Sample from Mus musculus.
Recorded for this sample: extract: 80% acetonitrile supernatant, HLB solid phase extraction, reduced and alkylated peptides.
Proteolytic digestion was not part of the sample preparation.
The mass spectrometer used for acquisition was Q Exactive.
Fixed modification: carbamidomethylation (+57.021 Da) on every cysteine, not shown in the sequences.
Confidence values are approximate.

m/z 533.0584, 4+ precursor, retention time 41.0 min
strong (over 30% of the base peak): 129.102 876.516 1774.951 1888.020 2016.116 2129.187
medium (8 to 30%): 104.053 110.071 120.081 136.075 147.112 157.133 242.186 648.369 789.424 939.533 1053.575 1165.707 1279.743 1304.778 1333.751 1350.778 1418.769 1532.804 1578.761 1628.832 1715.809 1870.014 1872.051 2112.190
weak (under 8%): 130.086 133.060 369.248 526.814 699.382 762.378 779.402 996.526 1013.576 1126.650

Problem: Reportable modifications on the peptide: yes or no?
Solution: No modification to report.

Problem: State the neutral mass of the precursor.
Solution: Neutral mass = 4 × (m/z − 1.00728) = 2128.204 Da.

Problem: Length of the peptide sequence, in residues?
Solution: The peptide is 18 residues long.

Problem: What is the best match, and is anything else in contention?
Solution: LKLGGKNYELHPDKYILK
Assignment confidence: 99%

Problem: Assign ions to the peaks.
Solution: 147.112 -> y1 | 876.516 -> y7 | 1013.576 -> y8 | 1126.650 -> y9 | 1418.769 -> y11 | 1532.804 -> y12 | 1774.951 -> y15 | 1888.020 -> y16 | 2016.116 -> y17 | 242.186 -> b2 | 1870.014 -> b16 | 129.102 -> y1-H2O | 130.086 -> y1-NH3 | 110.071 -> imm H | 136.075 -> imm Y

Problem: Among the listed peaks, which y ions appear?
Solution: y1, y7, y8, y9, y11, y12, y15, y16 and y17.

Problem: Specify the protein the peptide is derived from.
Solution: Cathepsin D (Ctsd, P18242), residues 338 to 355 (other genes whose proteins hold it: 1).